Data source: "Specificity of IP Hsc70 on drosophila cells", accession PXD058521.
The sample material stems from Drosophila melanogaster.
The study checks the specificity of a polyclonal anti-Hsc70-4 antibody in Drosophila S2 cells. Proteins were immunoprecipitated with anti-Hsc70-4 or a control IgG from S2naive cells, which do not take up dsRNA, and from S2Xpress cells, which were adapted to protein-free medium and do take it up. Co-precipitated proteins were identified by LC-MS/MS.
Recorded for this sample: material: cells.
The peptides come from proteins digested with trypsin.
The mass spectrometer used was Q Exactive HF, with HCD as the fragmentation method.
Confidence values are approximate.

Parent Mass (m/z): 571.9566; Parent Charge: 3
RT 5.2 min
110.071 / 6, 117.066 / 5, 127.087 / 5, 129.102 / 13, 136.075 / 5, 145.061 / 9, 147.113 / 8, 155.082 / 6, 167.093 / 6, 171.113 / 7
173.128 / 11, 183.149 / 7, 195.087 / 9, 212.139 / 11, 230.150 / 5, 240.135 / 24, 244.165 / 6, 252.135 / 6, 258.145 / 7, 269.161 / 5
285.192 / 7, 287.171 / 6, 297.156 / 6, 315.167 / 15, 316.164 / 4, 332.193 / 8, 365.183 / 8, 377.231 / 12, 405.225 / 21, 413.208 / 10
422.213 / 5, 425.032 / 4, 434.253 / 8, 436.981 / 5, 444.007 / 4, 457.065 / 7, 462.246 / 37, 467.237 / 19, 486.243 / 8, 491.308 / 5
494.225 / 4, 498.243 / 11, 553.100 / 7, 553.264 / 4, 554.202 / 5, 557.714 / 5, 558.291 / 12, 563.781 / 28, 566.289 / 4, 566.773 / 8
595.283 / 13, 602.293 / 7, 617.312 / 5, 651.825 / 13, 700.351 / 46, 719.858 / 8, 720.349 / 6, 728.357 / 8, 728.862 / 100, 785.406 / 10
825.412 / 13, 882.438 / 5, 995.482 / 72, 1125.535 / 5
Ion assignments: 147.113 = y(1); 332.193 = y(3); 558.291 = y(5); 728.357 = y(7); 825.412 = y(8); 413.208 = y(8)^2+; 882.438 = y(9); 995.482 = y(10); 498.243 = y(10)^2+; 566.773 = y(11)^2+; 595.283 = y(12)^2+; 651.825 = y(13)^2+; 700.351 = y(14)^2+; 728.862 = y(15)^2+; 486.243 = y(15)^3+; 785.406 = y(16)^2+; 145.061 = b(2); 258.145 = b(3); 315.167 = b(4); 720.349 = b(16)^2+; 129.102 = y(1)-H2O; 719.858 = y(15)-H2O^2+; 240.135 = b(3)-H2O; 297.156 = b(4)-H2O; 117.066 = a(2); 230.150 = a(3); 287.171 = a(4); 127.087 = internal-GP-CO; 155.082 = internal-GP; 167.093 = internal-GH-CO; 171.113 = internal-IG; 195.087 = internal-GH; 365.183 = internal-PP(ox)GP; 405.225 = internal-PIGH; 494.225 = internal-PP(ox)GPE; 110.071 = imm. H
Match: GSIGPIGHP(ox)GPP(ox)GPEGQK (0.75)
Precursor neutral mass: 1712.848 Da